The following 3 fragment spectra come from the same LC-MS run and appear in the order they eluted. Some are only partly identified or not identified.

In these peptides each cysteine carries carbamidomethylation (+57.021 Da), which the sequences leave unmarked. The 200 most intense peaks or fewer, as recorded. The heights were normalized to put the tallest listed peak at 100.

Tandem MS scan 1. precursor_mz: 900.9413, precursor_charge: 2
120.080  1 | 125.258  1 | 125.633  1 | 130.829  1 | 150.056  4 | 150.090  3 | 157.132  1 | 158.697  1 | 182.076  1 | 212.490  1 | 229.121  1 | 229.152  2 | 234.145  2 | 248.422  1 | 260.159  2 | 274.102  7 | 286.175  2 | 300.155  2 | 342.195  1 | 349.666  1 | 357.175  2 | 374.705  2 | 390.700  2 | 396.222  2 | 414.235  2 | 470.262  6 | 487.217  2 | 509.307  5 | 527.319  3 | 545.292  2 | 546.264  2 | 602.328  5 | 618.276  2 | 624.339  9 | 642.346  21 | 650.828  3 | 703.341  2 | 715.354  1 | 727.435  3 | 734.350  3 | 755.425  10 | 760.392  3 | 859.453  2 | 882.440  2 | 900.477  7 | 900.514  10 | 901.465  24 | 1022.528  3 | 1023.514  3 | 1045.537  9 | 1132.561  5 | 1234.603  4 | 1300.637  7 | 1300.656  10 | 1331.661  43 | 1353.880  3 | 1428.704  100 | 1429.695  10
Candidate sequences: {"SGEVPPPDYPNSEVVSK": "medium"}
Interpreted peaks: 229.121 int EV, 234.145 y2, 274.102 b3, 286.175 int VVS, 859.453 y8, 1022.528 y9, 1234.603 y11, 1331.661 y12, 1428.704 y13, 1429.695 y13 M+1

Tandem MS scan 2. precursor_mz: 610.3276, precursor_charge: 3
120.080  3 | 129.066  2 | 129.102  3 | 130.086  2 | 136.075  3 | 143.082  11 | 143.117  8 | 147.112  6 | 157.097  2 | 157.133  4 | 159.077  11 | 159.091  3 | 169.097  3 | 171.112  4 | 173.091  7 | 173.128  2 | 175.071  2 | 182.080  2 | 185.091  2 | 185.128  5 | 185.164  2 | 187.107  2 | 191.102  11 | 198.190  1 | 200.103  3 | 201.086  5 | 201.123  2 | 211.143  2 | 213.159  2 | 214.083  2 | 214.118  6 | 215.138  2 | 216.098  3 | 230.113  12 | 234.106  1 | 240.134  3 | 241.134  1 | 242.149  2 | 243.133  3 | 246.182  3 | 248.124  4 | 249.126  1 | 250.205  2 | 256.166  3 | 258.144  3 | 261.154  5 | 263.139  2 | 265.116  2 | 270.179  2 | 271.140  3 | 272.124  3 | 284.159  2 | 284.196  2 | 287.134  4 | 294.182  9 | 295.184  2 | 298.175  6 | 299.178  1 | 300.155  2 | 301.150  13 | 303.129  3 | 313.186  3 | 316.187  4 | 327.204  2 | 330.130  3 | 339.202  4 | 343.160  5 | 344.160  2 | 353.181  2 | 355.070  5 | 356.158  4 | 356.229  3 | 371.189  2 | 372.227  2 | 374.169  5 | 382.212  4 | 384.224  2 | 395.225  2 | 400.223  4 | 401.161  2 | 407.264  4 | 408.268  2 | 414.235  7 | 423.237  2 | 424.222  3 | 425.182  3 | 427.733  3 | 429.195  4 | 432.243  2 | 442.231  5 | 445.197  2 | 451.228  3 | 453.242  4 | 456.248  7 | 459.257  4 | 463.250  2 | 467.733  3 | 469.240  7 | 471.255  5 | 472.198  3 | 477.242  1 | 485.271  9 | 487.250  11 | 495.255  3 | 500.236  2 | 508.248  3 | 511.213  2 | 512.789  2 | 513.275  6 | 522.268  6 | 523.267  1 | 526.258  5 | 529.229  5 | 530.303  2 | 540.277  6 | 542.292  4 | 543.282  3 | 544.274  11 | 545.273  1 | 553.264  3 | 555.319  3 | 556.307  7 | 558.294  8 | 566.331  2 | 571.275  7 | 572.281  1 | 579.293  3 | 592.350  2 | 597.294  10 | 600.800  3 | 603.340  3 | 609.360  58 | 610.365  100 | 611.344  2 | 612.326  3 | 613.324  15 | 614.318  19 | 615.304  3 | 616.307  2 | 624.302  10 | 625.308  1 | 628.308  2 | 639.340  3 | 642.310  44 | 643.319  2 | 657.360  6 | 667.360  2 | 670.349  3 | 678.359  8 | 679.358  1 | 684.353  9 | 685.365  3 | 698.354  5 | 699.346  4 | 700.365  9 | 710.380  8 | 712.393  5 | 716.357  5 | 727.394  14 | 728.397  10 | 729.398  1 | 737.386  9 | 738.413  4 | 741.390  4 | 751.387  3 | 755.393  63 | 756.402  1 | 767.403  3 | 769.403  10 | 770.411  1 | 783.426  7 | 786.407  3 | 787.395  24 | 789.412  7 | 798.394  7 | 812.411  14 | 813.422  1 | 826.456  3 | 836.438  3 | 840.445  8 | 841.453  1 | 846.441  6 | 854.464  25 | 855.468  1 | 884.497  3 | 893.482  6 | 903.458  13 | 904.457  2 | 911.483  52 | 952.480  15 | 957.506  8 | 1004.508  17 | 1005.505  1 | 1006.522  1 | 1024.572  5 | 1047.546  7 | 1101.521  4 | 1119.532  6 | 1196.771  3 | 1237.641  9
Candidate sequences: {"AAAEEGLLVGISSGAALAGTA": "high"}
Elemental formula: C78H133N21O29; Peptide ends: one end was not made by the enzyme
Interpreted peaks: 129.066 int GA, 129.102 int VG-CO, 143.082 b2, 143.117 int GL-CO, 157.097 int VG, 157.133 int AL-CO, 159.077 int GT, 171.112 int GL, 173.091 y2-H2O, 173.128 int IS-CO, 175.071 int SS, 185.128 int AL, 185.164 int LV-CO, 191.102 y2, 200.103 int GAA, 201.086 int AE, 201.123 int IS, 213.159 int LV, 214.118 b3, 216.098 int SGA, 230.113 y3-H2O, 240.134 int GIS-H2O, 242.149 int LAG, 248.124 y3, 249.126 y3 M+1, 256.166 int AAL, 258.144 int GIS, 270.179 int LVG, 272.124 int AAE, 284.196 int GLL, 287.134 int SGAA, 300.155 int EGL, 301.150 y4-H2O, 303.129 int SSGA, 313.186 int GAAL, 327.204 int AALA, 330.130 int AEE, 343.160 b4, 344.160 b4 M+1, 414.235 y5-H2O, 429.195 int EEGL, 432.243 y5, 472.198 b5, 485.271 y6-H2O, 511.213 b6-H2O, 529.229 b6, 556.307 y7-H2O, 613.324 y8-H2O, 614.318 a7, 624.302 b7-H2O, 625.308 b7-H2O M+1, 642.310 b7, 643.319 b7 M+1, 700.365 y9-H2O, 727.394 a8, 728.397 a8 M+1, 729.398 a8 M+2, 737.386 b8-H2O, 755.393 b8, 756.402 b8 M+1, 787.395 y10-H2O, 854.464 b9, 855.468 b9 M+1, 893.482 b10-H2O, 911.483 b10, 957.506 y12-H2O, 1024.572 b11, 1237.641 b14-H2O

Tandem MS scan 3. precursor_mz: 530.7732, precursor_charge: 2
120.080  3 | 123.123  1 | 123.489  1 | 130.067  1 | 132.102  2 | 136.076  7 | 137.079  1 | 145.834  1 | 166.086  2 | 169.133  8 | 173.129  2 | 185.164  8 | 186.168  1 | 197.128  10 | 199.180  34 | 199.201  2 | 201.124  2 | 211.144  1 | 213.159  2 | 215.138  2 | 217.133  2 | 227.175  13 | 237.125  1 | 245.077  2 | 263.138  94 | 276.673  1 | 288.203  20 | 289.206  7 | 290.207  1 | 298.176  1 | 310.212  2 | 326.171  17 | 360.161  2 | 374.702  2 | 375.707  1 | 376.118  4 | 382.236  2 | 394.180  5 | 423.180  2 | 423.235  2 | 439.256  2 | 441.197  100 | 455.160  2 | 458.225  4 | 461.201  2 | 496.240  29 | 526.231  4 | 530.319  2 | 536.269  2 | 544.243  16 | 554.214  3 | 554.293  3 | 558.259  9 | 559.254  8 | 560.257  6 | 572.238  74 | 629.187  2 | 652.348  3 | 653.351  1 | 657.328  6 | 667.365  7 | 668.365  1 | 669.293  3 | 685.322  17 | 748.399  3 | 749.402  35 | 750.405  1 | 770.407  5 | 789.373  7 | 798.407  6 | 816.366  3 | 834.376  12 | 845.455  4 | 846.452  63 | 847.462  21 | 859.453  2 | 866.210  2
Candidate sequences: {"ILPVEDMPF": "fairly high"}
Elemental formula: C50H77N9O14S; Taxon: Schaalia odontolytica; Peptide ends: one end was not made by the enzyme
Interpreted peaks: 120.080 immonium F, 166.086 y1, 199.180 a2, 227.175 b2, 263.138 y2, 310.212 int LPV, 326.171 int PVE, 376.118 int EDM, 394.180 y3, 439.256 int LPVE, 441.197 int PVED, 572.238 int PVEDM, 667.365 b6, 668.365 b6 M+1, 669.293 int PVEDMP, 770.407 a7, 798.407 b7, 816.366 y7-H2O, 834.376 y7

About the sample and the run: Organism: Schaalia odontolytica. The study asks how association with the ultrasmall epibiont Saccharibacteria (TM7) changes its host bacterium Schaalia odontolytica XH001 and its ability to induce periodontal inflammation. Cell wall proteomes of XH001 cultures with and without the TM7 epibiont (5 biological replicates each) were compared by nanoLC-MS/MS. Cells grown 24 h in BHI; SDS boiling, freeze-thaw and washes to purify cell walls; mutanolysin release of cell wall proteins; FASP trypsin digestion; C18 cleanup; nanoLC-MS/MS on Orbitrap Fusion. The sample: material: cell wall; medium: brain heart infusion (BHI) broth; time: 24 h growth; extract: mutanolysin-released cell wall proteins. Cleavage enzyme: trypsin. The instrument in this experiment was Orbitrap Fusion.